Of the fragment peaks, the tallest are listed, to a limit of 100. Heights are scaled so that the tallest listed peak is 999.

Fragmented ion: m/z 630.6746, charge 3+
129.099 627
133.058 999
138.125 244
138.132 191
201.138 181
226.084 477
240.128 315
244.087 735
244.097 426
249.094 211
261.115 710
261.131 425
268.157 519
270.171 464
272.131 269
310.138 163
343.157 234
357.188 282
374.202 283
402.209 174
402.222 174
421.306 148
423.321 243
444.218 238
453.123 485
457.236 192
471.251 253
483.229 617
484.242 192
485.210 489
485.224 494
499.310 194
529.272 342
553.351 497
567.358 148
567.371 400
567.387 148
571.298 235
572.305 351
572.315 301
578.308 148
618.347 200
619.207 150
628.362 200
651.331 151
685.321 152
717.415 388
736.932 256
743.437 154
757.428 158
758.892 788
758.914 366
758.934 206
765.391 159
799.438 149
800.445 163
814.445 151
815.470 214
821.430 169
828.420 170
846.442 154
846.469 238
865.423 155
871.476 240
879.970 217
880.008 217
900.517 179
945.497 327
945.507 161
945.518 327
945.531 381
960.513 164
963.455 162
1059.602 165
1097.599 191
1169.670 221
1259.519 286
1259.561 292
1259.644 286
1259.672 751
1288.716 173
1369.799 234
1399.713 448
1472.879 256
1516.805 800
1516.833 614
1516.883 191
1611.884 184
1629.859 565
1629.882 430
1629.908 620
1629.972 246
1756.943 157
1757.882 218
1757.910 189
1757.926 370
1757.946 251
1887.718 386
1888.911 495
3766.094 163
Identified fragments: 133.058 y1, 261.115 y2, 374.202 y3, 945.497 y8, 529.272 b5, 846.442 b8, 945.507 b9, 1516.805 b14, 758.914 b14++, 1629.882 b15, 815.470 b15++, 1757.946 b16, 244.097 y2-NH3, 357.188 y3-NH3, 758.892 y14-NH3++, 828.420 b8-H2O, 1399.713 b13-H2O, 1611.884 b15-H2O, 343.157 int GDVA, 471.251 int VKDQ
Hits: {"VEKGDVAFVKDQTVIQN": "90%"}
Modified residues: none
Chemical formula: C83H136N22O28
Precursor mass error: +6.6 ppm
Bonds covered: 6 of 16
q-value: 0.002
Source protein: Serotransferrin (TF, Q29443)
Taxon: Bos taurus
Neutral mass: 1889.002 Da

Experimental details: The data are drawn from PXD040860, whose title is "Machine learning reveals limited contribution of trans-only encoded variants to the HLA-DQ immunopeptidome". Sample origin: Homo sapiens. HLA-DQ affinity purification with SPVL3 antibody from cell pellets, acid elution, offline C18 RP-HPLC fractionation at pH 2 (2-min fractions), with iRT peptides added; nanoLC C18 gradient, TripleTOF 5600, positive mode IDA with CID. The analysis was done without digesting the sample with a protease. Instrument | TripleTOF 5600.